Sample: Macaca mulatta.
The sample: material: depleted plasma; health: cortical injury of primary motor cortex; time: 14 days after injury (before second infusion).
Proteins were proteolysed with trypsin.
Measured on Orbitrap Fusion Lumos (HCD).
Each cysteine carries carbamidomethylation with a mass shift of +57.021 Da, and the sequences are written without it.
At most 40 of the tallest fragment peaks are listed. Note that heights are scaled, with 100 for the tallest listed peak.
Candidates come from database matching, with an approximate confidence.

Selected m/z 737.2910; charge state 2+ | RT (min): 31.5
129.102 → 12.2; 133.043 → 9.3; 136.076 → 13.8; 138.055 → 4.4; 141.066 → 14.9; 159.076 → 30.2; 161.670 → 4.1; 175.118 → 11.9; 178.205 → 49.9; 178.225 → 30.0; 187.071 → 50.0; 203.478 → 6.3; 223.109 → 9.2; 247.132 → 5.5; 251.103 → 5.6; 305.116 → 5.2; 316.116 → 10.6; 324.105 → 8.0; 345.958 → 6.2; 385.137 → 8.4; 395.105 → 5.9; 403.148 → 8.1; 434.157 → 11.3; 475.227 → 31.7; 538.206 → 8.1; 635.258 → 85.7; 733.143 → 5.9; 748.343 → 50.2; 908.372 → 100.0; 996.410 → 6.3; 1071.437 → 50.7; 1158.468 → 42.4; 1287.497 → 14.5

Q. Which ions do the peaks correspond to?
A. 175.118 -> y1 +R, 475.227 -> y4 +GNE, 635.258 -> y5 +C, 748.343 -> y6 +I, 908.372 -> y7 +C, 1071.437 -> y8 +Y, 1158.468 -> y9 +S, 187.071 -> b2 +GE, 316.116 -> b3 +E, 403.148 -> b4 +S, 385.137 -> b4-H2O, 159.076 -> a2, 223.109 -> int. SY-CO, 251.103 -> int. SY, 434.157 -> int. CIC, 133.043 -> C(cam) immonium, 136.076 -> Y immonium

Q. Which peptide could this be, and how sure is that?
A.
* GEESYCICGNER (prob. 0.99)